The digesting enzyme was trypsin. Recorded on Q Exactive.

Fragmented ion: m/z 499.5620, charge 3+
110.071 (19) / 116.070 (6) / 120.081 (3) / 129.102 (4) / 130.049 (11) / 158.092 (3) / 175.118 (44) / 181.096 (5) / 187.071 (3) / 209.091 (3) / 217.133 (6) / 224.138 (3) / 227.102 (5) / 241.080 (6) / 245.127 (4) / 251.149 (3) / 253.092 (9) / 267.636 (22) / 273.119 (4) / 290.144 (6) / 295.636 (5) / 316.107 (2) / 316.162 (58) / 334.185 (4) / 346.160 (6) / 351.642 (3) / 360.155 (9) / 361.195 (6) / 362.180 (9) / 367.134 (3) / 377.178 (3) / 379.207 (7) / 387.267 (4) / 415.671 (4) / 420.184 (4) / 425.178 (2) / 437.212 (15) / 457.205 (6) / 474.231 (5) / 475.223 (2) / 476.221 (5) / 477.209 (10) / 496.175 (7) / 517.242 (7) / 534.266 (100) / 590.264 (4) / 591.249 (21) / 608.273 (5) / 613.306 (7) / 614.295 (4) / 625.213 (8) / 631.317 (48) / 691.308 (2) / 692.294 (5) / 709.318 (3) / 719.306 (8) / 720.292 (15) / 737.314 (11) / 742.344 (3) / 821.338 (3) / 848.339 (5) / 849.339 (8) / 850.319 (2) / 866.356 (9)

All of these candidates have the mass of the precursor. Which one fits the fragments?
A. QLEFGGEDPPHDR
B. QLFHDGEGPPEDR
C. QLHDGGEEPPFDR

Candidate C, QLHDGGEEPPFDR. b and y ions with a match: 2 for A, 3 for B and 11 for C.

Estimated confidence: high
Matched peaks:
  110.071 immonium H
  120.081 immonium F
  158.092 y(1)-NH3
  175.118 y(1)
  187.071 internal GE
  209.091 internal EP-H2O
  217.133 internal PF-CO
  224.138 b(2)-H2O
  227.102 internal EP
  245.127 internal PF
  251.149 internal LH
  253.092 internal HD
  267.636 y(4) 2+
  273.119 y(2)-NH3
  290.144 y(2)
  295.636 b(6)-H2O 2+
  316.162 y(5) 2+
  360.155 b(7)-H2O 2+
  361.195 b(3)-H2O
  362.180 b(3)-NH3
  367.134 internal HDGG
  379.207 b(3)
  420.184 y(3)-NH3
  437.212 y(3)
  457.205 internal PPFD
  476.221 b(4)-H2O
  477.209 b(4)-NH3
  517.242 y(4)-NH3
  534.266 y(4)
  590.264 b(6)-H2O
  591.249 b(6)-NH3
  608.273 b(6)
  613.306 y(5)-H2O
  614.295 y(5)-NH3
  631.317 y(5)
  709.318 a(7)
  719.306 b(7)-H2O
  720.292 b(7)-NH3
  737.314 b(7)
  742.344 y(6)-H2O
  849.339 b(8)-NH3
  866.356 b(8)